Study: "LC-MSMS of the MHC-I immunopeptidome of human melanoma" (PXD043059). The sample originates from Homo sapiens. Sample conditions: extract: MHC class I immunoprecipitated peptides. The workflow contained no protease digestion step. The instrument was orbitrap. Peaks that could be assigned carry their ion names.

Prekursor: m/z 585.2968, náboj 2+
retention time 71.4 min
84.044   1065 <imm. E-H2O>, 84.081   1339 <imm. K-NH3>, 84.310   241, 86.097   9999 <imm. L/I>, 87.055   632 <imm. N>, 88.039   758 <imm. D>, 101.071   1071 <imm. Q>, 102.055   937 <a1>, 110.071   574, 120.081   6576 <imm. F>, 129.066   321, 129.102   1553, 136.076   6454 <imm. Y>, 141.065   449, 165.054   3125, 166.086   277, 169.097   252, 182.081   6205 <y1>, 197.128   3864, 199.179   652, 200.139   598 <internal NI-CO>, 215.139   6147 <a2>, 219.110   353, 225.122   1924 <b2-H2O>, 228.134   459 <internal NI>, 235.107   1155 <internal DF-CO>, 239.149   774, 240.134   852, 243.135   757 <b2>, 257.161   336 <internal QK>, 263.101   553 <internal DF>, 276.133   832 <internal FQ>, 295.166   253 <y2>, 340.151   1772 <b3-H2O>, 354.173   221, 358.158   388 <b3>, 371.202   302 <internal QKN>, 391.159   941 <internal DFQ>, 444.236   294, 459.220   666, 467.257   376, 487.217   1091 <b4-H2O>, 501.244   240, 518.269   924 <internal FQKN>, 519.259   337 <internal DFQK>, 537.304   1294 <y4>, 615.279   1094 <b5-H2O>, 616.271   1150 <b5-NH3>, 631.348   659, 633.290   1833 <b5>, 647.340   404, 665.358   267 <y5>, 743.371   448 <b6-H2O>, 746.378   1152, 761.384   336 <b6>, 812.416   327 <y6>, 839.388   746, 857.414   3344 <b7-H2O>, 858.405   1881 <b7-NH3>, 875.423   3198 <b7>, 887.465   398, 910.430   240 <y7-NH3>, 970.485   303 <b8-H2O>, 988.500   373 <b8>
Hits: {"ELDFQKNIY": "high, 99%"}
Elemental formula: C54H80N12O17
Monoisotopic mass: 1168.5764 Da
Precursor error: +2.2 ppm
Cleavages seen: 7 of 8
From protein: Prelamin-A/C (LMNA, P02545)
Location: 203-211
Order taken from the database: E1-L2